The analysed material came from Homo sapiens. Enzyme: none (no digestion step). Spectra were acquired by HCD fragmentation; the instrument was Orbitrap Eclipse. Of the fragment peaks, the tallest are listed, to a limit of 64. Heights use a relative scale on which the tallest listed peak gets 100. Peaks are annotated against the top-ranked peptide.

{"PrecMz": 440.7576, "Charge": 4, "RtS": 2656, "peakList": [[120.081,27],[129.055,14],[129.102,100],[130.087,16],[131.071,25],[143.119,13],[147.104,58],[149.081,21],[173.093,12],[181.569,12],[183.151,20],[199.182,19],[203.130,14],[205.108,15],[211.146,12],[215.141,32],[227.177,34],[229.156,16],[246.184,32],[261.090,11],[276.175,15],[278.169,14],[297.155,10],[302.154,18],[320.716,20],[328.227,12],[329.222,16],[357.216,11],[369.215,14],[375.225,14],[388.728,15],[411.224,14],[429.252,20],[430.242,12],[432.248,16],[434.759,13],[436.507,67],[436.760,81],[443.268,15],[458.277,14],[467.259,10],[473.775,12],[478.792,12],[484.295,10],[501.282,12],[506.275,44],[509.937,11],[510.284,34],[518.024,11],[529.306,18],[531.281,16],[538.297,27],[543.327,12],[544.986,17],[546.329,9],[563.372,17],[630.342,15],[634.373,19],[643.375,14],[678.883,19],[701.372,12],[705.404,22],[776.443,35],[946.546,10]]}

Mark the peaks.
- y2, 246.184
- y3, 375.225
- y4, 506.275
- y5, 634.373
- y6, 705.404
- y7, 776.443
- y7^2+, 388.728
- y9, 946.546
- y9^2+, 473.775
- y10^2+, 538.297
- y12^2+, 643.375
- y12^3+, 429.252
- y13^2+, 678.883
- b2, 276.175
- b6^3+, 229.156
- b8^2+, 443.268
- y1-18, 129.102
- y1-17, 130.087
- y3-18, 357.216
- b4-17, 458.277
- b5-17^2+, 278.169
- b8-17^2+, 434.759
- b9-17^2+, 484.295
- precursor-17^4+, 436.507
- immonium F, 120.081
- precursor-17^4+ isotope, 436.760

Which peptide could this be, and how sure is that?
KFKAPLEAVAAKMEVK
P(correct): 99%

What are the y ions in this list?
y2, y3, y4, y5, y6, y7, y9, y10, y12 and y13.

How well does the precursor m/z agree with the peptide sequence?
A theoretical m/z of 440.7589 puts the error at -3.0 ppm.